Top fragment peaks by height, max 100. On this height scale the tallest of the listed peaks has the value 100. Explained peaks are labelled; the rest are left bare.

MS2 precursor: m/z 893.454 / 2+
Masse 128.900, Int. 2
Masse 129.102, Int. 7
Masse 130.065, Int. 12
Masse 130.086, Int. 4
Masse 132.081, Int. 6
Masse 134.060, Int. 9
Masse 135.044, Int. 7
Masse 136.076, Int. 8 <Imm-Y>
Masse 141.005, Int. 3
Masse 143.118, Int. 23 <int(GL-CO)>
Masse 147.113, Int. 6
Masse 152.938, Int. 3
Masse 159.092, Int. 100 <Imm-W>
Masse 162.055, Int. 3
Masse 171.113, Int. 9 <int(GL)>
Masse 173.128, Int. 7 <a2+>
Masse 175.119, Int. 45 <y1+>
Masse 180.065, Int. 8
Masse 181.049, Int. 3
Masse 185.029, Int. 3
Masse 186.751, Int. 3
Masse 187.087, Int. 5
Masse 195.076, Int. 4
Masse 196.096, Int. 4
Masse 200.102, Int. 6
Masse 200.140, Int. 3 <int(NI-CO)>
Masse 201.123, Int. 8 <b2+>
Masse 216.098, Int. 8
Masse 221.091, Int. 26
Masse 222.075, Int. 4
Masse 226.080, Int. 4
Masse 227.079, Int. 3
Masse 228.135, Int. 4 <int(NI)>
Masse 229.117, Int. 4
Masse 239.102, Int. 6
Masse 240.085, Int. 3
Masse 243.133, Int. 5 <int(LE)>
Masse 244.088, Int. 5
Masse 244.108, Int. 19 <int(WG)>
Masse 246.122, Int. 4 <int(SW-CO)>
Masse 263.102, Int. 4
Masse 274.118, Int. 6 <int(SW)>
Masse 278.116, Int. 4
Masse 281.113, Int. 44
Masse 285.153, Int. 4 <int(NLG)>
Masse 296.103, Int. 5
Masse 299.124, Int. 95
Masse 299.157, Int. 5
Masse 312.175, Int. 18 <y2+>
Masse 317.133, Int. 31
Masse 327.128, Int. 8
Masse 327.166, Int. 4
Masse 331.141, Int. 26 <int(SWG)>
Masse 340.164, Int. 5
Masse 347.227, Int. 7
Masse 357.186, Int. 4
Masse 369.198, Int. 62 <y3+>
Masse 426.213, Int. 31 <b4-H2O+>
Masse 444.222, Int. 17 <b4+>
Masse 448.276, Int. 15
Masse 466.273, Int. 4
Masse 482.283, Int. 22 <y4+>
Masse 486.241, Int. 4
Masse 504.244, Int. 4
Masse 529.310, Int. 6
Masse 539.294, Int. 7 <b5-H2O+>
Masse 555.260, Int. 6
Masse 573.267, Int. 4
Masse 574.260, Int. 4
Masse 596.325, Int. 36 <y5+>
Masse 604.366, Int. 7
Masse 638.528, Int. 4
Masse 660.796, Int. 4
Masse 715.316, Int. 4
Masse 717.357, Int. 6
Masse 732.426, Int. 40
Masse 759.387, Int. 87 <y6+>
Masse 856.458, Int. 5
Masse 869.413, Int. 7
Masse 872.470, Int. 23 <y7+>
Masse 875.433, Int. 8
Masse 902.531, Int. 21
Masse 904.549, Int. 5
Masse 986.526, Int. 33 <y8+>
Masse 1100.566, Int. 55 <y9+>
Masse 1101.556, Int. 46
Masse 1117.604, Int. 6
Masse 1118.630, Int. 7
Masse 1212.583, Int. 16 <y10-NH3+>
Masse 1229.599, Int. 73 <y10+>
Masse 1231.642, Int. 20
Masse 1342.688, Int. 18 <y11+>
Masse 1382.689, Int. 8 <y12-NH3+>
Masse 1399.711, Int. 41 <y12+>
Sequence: LSWGLENNIYNLGHR
How sure: high
Modified residues: none | Molecular formula: C80H120N24O23 | Cleavages seen: 13 of 14 | Taxon: Helicobacter pylori

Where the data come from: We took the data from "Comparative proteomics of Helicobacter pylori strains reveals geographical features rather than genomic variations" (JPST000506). Sample details: organism: Helicobacter pylori. The proteins underwent trypsin digestion.